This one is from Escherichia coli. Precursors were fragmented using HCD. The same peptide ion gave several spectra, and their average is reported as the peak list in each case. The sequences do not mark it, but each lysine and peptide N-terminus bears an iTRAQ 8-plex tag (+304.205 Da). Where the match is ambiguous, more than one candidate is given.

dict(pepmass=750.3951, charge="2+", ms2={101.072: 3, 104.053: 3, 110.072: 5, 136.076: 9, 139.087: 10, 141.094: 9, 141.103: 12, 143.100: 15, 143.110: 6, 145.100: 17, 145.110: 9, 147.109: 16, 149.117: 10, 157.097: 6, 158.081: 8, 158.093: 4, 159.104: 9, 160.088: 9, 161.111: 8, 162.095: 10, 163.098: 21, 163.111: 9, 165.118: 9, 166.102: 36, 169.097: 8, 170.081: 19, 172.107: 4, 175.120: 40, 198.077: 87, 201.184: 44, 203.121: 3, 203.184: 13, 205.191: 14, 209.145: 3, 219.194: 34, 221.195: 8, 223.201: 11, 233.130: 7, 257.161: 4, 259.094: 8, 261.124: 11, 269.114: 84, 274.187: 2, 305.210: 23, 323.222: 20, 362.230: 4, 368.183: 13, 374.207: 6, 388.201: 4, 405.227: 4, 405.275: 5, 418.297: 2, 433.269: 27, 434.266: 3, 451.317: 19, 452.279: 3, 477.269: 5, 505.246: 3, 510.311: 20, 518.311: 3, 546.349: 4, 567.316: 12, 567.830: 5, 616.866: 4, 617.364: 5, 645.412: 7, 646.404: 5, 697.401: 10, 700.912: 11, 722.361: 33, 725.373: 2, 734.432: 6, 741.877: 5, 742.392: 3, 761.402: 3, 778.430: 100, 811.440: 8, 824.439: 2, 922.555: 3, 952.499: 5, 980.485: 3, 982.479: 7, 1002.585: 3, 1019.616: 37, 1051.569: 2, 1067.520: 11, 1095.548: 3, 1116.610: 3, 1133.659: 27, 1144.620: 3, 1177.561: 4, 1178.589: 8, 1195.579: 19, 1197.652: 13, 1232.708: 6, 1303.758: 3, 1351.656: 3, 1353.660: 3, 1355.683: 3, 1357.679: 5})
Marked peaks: 175.120 y1, 274.187 y2, 405.227 y3, 518.311 y4, 778.430 y6, 980.485 y8, 1067.520 y9, 433.269 b1, 722.361 b4, 982.479 b6, 1095.548 b7, 158.093 y1-NH3, 257.161 y2-NH3, 388.201 y3-NH3, 761.402 y6-NH3, 405.275 a1, 741.877 prec-NH3 2+, 374.207 internal PYI, 505.246 internal PYIM, 101.072 Imm-Q, 104.053 Imm-M, 136.076 Imm-Y, 305.210 tag ion, 434.266 b1 13C
Likeliest peptide: QSSDPYIMVR, near certain, 99%
Formula: C58[13C]7H106N17[15N]O20S
Explained intensity: 25%
Protein: Intermembrane phospholipid transport system lipoprotein MlaA (mlaA, P76506)
Position in protein: 205-214